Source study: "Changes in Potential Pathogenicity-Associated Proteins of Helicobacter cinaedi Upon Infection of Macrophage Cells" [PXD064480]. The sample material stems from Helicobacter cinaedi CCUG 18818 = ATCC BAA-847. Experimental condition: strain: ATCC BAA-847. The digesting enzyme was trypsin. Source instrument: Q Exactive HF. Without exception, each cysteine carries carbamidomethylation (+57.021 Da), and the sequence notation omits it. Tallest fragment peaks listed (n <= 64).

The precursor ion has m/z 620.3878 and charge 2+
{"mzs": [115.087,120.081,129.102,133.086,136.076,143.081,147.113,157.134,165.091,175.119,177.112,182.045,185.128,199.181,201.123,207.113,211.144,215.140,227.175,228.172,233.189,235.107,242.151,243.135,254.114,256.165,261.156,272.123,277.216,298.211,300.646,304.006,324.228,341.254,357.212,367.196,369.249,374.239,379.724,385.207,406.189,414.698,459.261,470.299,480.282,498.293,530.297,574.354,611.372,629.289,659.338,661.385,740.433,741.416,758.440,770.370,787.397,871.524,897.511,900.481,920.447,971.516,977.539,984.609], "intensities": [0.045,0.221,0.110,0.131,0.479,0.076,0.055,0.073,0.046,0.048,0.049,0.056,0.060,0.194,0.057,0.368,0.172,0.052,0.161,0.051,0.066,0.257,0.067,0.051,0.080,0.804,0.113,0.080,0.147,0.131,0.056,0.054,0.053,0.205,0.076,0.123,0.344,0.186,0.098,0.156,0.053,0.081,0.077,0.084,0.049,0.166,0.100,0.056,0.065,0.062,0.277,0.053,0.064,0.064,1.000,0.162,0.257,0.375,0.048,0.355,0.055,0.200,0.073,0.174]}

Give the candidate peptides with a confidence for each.
AAIILPSSILNK
P(correct): 0.99

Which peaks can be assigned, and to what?
ion	m/z
y1	147.113
y2	261.156
y3	374.239
y5	574.354
y6	661.385
y7	758.440
y7 2+	379.724
y8	871.524
y9	984.609
b2	143.081
b3	256.165
b4	369.249
y1-H2O	129.102
y3-NH3	357.212
y4-NH3	470.299
y7-H2O	740.433
y7-NH3	741.416
a2	115.087
a3	228.172
a4	341.254
PSS-H2O internal	254.114
PSS internal	272.123
AII internal	298.211
ILP internal	324.228
LPSS internal	385.207
PSSIL internal	498.293

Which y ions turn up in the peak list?
y1, y2, y3, y5, y6, y7, y8 and y9.

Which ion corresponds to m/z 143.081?
m/z 143.081, ion b2, the first 2 residues (AA), charge 1+.

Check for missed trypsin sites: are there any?
None.

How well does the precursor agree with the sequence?
The expected m/z is 620.3872, making the error +1.0 ppm.